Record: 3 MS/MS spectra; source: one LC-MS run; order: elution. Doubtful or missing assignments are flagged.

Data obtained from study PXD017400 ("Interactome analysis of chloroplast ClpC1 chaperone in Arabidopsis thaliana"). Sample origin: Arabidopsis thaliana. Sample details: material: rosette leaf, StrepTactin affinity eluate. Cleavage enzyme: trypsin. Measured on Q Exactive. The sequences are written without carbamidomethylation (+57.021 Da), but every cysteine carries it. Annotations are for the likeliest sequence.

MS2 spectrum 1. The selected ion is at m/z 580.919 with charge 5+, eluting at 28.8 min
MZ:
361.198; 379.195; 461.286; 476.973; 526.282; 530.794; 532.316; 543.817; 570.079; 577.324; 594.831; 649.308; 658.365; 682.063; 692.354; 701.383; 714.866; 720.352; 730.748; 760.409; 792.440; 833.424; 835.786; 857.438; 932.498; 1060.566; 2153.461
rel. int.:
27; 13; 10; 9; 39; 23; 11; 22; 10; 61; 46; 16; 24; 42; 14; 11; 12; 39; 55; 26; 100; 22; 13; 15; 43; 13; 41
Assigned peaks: none
Match: not identified

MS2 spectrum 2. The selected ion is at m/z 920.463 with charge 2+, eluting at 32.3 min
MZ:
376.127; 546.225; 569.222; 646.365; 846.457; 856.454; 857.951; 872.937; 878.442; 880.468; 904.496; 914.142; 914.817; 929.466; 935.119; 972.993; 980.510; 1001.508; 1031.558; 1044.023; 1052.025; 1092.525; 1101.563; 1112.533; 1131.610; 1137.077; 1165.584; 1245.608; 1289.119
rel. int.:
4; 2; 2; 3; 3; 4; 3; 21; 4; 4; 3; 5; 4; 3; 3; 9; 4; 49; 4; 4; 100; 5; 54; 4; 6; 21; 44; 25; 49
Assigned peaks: none
Match: no confident match

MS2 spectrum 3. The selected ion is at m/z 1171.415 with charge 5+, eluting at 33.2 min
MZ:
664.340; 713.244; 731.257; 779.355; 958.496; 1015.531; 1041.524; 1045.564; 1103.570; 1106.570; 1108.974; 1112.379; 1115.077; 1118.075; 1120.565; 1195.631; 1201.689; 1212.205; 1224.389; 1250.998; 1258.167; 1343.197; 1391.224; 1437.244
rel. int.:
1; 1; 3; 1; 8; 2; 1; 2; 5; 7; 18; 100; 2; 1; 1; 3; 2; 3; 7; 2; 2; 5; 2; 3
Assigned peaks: none
Match: unknown